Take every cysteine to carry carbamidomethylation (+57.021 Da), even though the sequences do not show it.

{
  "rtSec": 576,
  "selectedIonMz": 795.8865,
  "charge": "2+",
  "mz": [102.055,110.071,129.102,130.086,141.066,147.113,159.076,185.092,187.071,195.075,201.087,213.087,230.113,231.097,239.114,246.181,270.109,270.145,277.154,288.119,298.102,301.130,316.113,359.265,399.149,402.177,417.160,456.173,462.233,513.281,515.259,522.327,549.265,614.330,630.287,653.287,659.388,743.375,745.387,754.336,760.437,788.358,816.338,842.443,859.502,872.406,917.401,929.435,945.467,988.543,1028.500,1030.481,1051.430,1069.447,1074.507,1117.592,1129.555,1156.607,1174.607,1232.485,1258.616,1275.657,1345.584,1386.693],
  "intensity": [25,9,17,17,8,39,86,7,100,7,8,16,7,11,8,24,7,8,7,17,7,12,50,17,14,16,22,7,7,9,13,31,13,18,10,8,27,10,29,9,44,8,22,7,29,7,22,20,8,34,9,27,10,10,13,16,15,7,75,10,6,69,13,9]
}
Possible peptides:
- DAETGEEVTHYLVK [0.99]
Modified residues: none; Monoisotopic mass: 1589.7573 Da; Precursor mass error: +0.7 ppm; Share of listed intensity explained: 74%; Cleavages seen: 12 of 13; Observed mass: 1589.758 Da; Order not shown by the fragments: D1-A2
Peak labels: 102.06 imm(E), 110.07 imm(H), 129.10 y1-H2O, 130.09 y1-NH3, 147.11 y1, 159.08 a2, 187.07 b2, 201.09 internal AE, 213.09 internal ET-H2O, 231.10 internal ET, 239.11 internal TH, 246.18 y2, 277.15 internal YL, 288.12 a3, 298.10 b3-H2O, 301.13 internal HY, 316.11 b3, 359.27 y3, 399.15 b4-H2O, 402.18 internal THY, 417.16 b4, 456.17 b5-H2O, 513.28 internal HYLV, 515.26 internal THYL, 522.33 y4, 659.39 y5, 760.44 y6, 859.50 y7, 988.54 y8, 1051.43 b10-H2O, 1069.45 b10, 1117.59 y9, 1156.61 y10-H2O, 1174.61 y10, 1275.66 y11, 1345.58 b12, 1386.69 y12-H2O

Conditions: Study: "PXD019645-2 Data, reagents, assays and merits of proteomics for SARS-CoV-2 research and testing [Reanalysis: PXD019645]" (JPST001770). enzyme=trypsin. These spectra were measured on Orbitrap Fusion Lumos.